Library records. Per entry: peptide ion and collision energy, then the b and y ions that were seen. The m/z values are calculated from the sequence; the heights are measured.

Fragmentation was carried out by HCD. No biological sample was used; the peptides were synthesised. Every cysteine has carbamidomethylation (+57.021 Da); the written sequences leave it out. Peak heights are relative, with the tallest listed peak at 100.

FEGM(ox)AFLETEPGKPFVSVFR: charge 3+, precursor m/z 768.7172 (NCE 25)
175.12 4 = y1
277.12 74 = b2
322.19 1 = y2
334.14 23 = b3
426.24 13 = y7++
481.18 20 = b4
490.29 2 = y8++
508.29 4 = y4
518.80 1 = y9++
552.21 13 = b5
567.33 47 = y10++
607.36 2 = y5
631.85 7 = y11++
682.37 22 = y12++
746.89 34 = y13++
803.44 53 = y14++
812.36 5 = b7
851.48 45 = y7
876.97 52 = y15++
912.49 52 = y16++
941.41 4 = b8
986.01 11 = y17++
1014.52 100 = y18++
1036.59 3 = y9
1042.45 1 = b9
1079.04 10 = y19++
1133.65 18 = y10
1171.50 5 = b10
1262.69 2 = y11
1363.74 2 = y12
1492.78 1 = y13

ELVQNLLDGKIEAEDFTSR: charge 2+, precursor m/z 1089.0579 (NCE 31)
175.12 17 = y1
243.13 83 = b2
262.15 10 = y2
342.20 16 = b3
363.20 16 = y3
470.26 22 = b4
510.27 92 = y4
584.30 36 = b5
625.29 36 = y5
626.81 7 = y11++
684.33 3 = y12++
697.39 33 = b6
740.87 6 = y13++
754.34 19 = y6
797.41 9 = y14++
810.47 6 = b7
825.37 49 = y7
854.43 17 = y15++
918.46 26 = y16++
925.50 8 = b8
954.42 65 = y8
967.99 30 = y17++
982.52 2 = b9
1024.54 6 = y18++
1067.50 78 = y9
1110.62 5 = b10
1195.60 16 = y10
1223.70 9 = b11
1252.62 100 = y11
1352.74 5 = b12
1367.64 78 = y12
1423.78 1 = b13
1480.73 69 = y13
1552.82 2 = b14
1593.81 21 = y14
1667.85 3 = b15
1707.85 22 = y15
1835.91 6 = y16
1934.98 1 = y17

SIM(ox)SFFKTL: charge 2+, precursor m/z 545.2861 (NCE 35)
132.10 46 = y1
201.12 100 = b2
233.15 52 = y2
348.16 42 = b3
361.24 73 = y3
435.19 7 = b4
445.23 18 = y7++
508.31 61 = y4
582.26 4 = b5
655.38 27 = y5
729.33 4 = b6
742.41 52 = y6
889.45 99 = y7
958.47 9 = b8

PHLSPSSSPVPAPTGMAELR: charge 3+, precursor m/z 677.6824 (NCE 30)
175.12 8 = y1
235.12 9 = b2
288.20 9 = y2
310.16 6 = b6++
310.17 6 = y5++
397.20 3 = b8++
435.24 9 = b4
437.73 76 = y8++
445.72 8 = b9++
473.24 7 = y9++
488.28 3 = y4
521.77 29 = y10++
543.78 4 = b11++
619.32 7 = b6
619.32 7 = y5
676.34 18 = y6
678.35 100 = b14++
777.39 16 = y7
793.38 39 = b8
874.45 66 = y8
890.44 5 = b9
945.48 9 = y9
989.51 44 = b10
1042.54 78 = y10
1157.59 6 = b12

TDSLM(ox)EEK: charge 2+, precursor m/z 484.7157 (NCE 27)
147.11 25 = y1
217.08 51 = b2
276.16 4 = y2
304.11 7 = b3
405.20 4 = y3
552.23 20 = y4
665.32 17 = y5
752.35 100 = y6
867.38 27 = y7